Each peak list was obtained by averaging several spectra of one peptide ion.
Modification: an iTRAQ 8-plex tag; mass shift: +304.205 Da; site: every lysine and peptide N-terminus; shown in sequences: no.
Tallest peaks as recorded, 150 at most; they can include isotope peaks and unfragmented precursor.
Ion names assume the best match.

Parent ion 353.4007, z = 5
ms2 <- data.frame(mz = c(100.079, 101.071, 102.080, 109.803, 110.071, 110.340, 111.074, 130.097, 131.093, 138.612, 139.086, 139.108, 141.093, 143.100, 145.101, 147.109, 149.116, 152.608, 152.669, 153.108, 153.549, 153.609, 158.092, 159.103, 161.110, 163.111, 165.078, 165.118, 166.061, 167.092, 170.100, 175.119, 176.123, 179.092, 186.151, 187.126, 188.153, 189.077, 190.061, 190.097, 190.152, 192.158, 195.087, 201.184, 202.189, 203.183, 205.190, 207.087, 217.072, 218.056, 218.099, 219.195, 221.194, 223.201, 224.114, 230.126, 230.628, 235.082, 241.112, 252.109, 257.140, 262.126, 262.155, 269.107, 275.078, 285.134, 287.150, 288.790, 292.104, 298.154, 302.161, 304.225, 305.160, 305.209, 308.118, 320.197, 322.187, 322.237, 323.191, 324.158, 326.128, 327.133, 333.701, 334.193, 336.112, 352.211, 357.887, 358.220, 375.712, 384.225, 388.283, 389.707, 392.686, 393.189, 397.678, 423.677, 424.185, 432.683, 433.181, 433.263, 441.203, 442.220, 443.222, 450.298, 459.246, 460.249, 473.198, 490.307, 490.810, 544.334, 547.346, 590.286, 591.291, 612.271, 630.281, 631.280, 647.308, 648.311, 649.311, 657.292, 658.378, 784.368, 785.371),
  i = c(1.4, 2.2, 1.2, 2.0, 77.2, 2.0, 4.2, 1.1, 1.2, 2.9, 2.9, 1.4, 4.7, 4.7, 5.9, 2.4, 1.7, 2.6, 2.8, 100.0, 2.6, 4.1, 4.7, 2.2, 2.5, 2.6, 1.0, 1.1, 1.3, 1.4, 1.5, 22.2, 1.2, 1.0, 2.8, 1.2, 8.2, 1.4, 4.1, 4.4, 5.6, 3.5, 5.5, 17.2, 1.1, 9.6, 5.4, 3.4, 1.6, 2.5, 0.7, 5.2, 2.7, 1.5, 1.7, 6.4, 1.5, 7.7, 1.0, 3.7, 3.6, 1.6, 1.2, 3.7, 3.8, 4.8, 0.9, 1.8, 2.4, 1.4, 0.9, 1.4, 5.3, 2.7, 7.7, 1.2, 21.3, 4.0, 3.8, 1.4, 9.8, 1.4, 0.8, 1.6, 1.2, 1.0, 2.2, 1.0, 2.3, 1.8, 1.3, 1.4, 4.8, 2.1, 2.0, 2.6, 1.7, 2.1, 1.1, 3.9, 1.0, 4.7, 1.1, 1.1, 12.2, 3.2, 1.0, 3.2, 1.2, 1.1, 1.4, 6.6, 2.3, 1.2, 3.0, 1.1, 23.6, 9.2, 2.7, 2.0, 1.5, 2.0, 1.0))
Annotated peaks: 175.119: y1 +R | 322.187: y2 +F | 459.246: y3 +H | 230.126: y3^2 | 590.286: y4 +M | 647.308: y5 +G | 324.158: y5^2 | 784.368: y6 +H | 392.686: y6^2 | 262.126: y6^3 | 490.307: b3^2 +QKN | 158.092: y1-17 | 305.160: y2-17 | 442.220: y3-17 | 630.281: y5-17 | 326.128: int(HGM) | 473.198: int(GMHF) | 101.071: Imm-Q | 110.071: Imm-H | 305.209: intact tag | 111.074: Imm-H isotope | 176.123: y1 isotope | 230.628: y3^2 isotope | 323.191: y2 isotope | 327.133: int(HGM) isotope | 393.189: y6^2 isotope | 443.222: y3-17 isotope | 460.249: y3 isotope | 490.810: b3^2 isotope | 591.291: y4 isotope | 631.280: y5-17 isotope | 648.311: y5 isotope | 649.311: y5 2nd isotope | 785.371: y6 isotope
Peptide matches:
#1 QKNHGMHFR (confidence 99%)
Mods: only the fixed ones
Chemical formula: C63[13C]14H123N25[15N]2O18S
Bonds covered: 6 of 8
Protein: Ribulose bisphosphate carboxylase large chain (rbcL, O03042)
Position in protein: 304-312
Protein's organism: Arabidopsis thaliana
Order not shown by the fragments: Q1-N3

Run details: Sampled organism(s): Arabidopsis thaliana. Precursors were fragmented using HCD.